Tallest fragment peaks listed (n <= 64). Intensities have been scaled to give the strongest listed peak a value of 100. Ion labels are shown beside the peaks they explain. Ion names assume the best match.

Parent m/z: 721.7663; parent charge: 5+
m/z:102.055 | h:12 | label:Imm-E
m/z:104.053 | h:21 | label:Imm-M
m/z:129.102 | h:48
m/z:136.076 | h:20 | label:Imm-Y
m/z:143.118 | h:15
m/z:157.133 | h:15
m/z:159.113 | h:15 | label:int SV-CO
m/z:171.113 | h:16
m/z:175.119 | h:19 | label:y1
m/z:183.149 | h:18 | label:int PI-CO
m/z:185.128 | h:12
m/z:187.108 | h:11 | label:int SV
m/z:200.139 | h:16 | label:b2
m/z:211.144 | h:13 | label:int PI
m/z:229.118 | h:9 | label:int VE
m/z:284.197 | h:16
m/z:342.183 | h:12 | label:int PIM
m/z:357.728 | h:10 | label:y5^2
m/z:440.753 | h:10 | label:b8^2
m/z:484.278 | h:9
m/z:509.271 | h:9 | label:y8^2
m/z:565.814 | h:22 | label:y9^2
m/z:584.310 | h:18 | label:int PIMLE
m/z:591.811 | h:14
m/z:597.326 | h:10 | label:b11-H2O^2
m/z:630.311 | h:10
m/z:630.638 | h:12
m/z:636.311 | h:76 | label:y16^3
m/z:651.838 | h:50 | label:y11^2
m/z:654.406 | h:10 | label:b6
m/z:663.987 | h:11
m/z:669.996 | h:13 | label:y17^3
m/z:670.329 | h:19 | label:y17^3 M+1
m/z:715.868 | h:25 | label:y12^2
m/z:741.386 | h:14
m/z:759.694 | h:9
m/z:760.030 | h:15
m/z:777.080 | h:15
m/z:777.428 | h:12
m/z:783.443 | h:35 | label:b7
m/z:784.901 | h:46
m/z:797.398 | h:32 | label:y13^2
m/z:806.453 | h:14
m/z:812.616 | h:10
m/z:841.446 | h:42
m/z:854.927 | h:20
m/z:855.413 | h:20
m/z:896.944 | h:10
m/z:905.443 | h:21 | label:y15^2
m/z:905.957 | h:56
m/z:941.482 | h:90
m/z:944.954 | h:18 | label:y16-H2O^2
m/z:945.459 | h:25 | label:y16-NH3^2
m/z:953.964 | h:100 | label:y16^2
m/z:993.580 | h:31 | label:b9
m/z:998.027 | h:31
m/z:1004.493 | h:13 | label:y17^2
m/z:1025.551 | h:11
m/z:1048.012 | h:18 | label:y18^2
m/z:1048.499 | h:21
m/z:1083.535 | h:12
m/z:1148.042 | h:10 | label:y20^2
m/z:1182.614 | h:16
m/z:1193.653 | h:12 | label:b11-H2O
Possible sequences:
1) AKPIMLEPIMSVEASTPTDYQGDIMGDLNRRR	99%
Mods: none
Formula: C153H254N44O50S3
Precursor error: +2.9 ppm
Bonds covered: 17 of 31
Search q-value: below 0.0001
Species: Akkermansia muciniphila
Order not shown by the fragments: A1-K2, P3-L6, M10-V12, E13-A14, T18-D19, G22-D23, M25-D27, L28-R31

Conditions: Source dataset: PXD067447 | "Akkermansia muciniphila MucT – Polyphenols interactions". Sample from Akkermansia muciniphila ATCC BAA-835. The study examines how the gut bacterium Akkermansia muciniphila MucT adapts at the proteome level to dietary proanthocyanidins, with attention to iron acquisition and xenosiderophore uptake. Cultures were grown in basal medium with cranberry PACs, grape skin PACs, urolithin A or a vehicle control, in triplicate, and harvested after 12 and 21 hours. Conditions of this sample: strain: MucT (ATCC BAA-835); material: cells; medium: basal medium; treatment: vehicle control; time: 21 h. Proteins were proteolysed with trypsin. The spectra come from Orbitrap Exploris 480, and fragmentation was by HCD.